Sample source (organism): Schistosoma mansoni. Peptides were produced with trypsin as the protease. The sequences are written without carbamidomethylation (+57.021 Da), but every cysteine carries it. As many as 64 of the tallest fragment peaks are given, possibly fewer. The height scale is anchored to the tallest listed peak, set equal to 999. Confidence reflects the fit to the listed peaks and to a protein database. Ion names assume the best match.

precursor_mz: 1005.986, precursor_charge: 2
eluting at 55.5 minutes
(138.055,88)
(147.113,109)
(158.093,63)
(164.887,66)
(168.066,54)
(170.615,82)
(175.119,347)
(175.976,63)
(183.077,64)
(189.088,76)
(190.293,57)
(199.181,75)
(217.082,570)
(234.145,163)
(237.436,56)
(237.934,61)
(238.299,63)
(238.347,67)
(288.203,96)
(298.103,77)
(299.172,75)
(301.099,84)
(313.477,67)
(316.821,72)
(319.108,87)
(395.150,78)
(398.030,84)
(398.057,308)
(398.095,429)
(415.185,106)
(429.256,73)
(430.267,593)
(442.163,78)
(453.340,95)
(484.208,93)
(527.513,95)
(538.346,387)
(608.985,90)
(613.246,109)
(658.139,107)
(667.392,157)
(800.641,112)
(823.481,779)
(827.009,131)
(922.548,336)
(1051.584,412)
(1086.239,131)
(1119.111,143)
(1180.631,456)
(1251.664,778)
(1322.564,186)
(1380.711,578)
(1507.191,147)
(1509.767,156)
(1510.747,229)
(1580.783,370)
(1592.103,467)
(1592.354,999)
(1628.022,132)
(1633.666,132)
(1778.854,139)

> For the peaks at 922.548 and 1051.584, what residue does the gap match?
They sit 129.036 apart, and that matches glutamate (E) (residue mass 129.043).

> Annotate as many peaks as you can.
175.119 = y1 +R, 288.203 = y2 +L, 538.346 = y4 +HL, 667.392 = y5 +E, 823.481 = y7 +GV, 922.548 = y8 +V, 1051.584 = y9 +E, 1180.631 = y10 +E, 1251.664 = y11 +A, 1380.711 = y12 +E, 1509.767 = y13 +E, 1580.783 = y14 +A, 217.082 = b2 +SE, 158.093 = y1-NH3, 484.208 = b5-H2O, 613.246 = b6-H2O, 189.088 = a2, 415.185 = internal EVDA

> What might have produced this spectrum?
SEVDAEEAEEVGVEHLLR (0.99)

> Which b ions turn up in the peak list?
b2.